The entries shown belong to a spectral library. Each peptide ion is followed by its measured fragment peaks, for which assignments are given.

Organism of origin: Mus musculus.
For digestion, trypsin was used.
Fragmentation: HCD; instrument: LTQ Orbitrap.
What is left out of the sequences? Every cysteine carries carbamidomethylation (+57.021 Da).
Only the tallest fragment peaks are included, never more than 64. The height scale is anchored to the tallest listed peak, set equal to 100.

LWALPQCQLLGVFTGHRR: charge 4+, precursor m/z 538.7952
BEGIN PEAKS
[115.086 13]
[120.081 15] Imm-F
[129.102 8]
[130.065 11]
[133.043 15] Imm-C(cam)
[136.075 9]
[141.102 24]
[152.056 4]
[157.133 5]
[159.091 13] Imm-W
[175.119 21] y1
[178.064 4]
[178.278 45]
[178.287 5]
[183.148 3]
[187.086 10]
[198.123 8] internal-PQ-CO
[226.118 30] internal-PQ
[254.150 16]
[258.123 3] internal-WA
[272.069 4]
[272.175 22] a2
[284.196 4] internal-LLG
[289.096 16] internal-QC
[300.170 43] b2
[310.158 8]
[371.207 87] b3
[378.699 4] y6-NH3++
[386.149 12] internal-PQC
[387.210 5] y6++
[403.176 9]
[456.296 10] a4
[465.256 77] y8++
[484.291 27] b4
[497.181 8]
[508.273 8] y4-NH3
[513.285 9] y9-NH3++
[514.207 11] internal-PQCQ
[521.798 100] y9++
[545.946 3]
[551.288 11]
[551.955 9]
[556.961 21] y14+++
[578.340 67] y10++
[609.319 12] y5-NH3
[627.286 4]
[633.856 21] y11-NH3++
[642.369 36] y11++
[659.364 7]
[705.364 5]
[713.376 4] y12-H2O++
[713.874 11] y12-NH3++
[722.384 70] y12++
[756.389 14] y6-NH3
[769.389 4]
[773.410 10] y6
[777.898 15] y13-NH3++
[786.414 8] y13++
[786.914 11] y13++ iso1
[834.943 24] y14++
[912.478 16] y8-NH3
[929.507 4] y8
[1025.558 4] y9-NH3
[1026.575 4]
END PEAKS
Probability correct: 99%